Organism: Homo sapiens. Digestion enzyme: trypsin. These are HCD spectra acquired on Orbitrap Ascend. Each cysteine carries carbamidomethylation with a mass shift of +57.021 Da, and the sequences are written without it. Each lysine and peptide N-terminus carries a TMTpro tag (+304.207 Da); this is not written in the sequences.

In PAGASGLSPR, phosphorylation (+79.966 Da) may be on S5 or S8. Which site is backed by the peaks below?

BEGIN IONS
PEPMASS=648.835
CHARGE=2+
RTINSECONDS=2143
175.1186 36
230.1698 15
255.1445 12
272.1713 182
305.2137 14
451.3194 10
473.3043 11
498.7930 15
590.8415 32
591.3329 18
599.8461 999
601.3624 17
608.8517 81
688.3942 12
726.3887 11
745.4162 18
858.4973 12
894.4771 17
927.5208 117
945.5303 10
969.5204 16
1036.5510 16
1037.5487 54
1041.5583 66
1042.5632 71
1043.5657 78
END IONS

Judged by b(5) at 688.3942, b(6) at 745.4162 and b(7) at 858.4973, the fit is to S8 and not to S5. The site is S8, that is, PAGASGLS(ph)PR.

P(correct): 99%
Peak labels: 175.1186 y(1), 272.1713 y(2), 473.3043 b(2), 601.3624 b(4), 688.3942 b(5), 745.4162 b(6), 858.4973 b(7), 255.1445 y(2)-NH3, 726.3887 y(8)-H3PO4, 927.5208 b(8)-H3PO4, 599.8461 prec-H3PO4^2, 305.2137 intact tag